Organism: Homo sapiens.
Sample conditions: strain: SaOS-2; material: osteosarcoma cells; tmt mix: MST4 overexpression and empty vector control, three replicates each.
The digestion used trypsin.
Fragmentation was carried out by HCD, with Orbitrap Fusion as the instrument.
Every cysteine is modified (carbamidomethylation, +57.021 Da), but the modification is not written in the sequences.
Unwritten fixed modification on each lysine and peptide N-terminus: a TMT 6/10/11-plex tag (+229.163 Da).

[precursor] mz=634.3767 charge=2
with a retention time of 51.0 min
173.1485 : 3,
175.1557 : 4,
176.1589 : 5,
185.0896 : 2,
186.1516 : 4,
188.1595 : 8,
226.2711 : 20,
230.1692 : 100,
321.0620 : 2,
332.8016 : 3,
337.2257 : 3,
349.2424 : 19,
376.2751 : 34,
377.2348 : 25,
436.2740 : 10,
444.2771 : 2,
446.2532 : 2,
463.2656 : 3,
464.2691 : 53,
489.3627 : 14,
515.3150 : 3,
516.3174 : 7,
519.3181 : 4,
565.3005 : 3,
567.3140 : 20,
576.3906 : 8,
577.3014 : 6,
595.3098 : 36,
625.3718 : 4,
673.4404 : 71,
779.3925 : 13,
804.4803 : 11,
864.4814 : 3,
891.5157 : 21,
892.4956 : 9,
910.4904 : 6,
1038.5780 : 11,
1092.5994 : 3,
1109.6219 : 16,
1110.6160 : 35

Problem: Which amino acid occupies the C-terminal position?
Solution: K, lysine.

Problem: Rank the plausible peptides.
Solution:
#1 FSMPSLK 0.99

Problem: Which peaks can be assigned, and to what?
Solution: y1 = 376.2751 | y2 = 489.3627 | y3 = 576.3906 | y4 = 673.4404 | y4^2+ = 337.2257 | y5 = 804.4803 | y6 = 891.5157 | b1 = 377.2348 | b2 = 464.2691 | b3 = 595.3098 | b5 = 779.3925 | b2-18 = 446.2532 | b3-18 = 577.3014 | a1 = 349.2424 | a2 = 436.2740 | a3 = 567.3140 | parent-18^2+ = 625.3718 | int PS = 185.0896 | intact tag = 230.1692

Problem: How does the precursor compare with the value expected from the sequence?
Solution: The computed m/z is 634.3779; the error is therefore -1.8 ppm.

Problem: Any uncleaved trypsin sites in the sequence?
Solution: None.